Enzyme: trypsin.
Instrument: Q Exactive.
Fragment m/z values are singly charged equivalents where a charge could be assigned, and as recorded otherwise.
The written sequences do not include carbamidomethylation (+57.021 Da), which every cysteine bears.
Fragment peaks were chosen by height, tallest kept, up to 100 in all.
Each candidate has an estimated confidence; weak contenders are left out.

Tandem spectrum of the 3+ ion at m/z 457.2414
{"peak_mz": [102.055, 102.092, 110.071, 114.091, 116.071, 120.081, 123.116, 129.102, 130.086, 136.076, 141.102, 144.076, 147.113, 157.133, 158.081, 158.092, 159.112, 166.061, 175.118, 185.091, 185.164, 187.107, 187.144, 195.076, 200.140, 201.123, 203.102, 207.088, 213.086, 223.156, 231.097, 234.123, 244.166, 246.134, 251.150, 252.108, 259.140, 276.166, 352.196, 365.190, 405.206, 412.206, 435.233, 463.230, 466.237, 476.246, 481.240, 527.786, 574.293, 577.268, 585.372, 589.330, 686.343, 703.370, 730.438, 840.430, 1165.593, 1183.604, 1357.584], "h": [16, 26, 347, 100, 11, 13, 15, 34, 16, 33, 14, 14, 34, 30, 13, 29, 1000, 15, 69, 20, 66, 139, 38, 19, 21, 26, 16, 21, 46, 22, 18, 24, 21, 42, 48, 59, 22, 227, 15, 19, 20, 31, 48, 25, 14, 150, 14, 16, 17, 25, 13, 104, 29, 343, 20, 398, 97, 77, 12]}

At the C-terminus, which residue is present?
That is arginine (R).

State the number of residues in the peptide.
Number of residues: 12.

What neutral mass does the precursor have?
The m/z less the proton mass (1.00728), all multiplied by 3, is 1368.702 Da.

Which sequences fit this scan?
  SVETLHNIAETR (prob. 0.99)

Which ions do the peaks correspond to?
102.06 [imm(E)], 110.07 [imm(H)], 158.09 [y1-NH3+], 159.11 [a2+], 175.12 [y1+], 187.11 [b2+], 203.10 [internal ET-CO], 213.09 [internal ET-H2O], 223.16 [internal LH-CO], 231.10 [internal ET], 251.15 [internal LH], 252.11 [internal HN], 259.14 [y2-NH3+], 276.17 [y2+], 352.20 [internal TLH], 365.19 [internal LHN], 405.21 [y3+], 412.21 [y7-NH3++], 466.24 [internal TLHN], 476.25 [y4+], 481.24 [internal ETLH], 527.79 [y9++], 589.33 [y5+], 686.34 [y6-NH3+], 703.37 [y6+], 840.43 [y7+], 1165.59 [y10-H2O+], 1183.60 [y10+]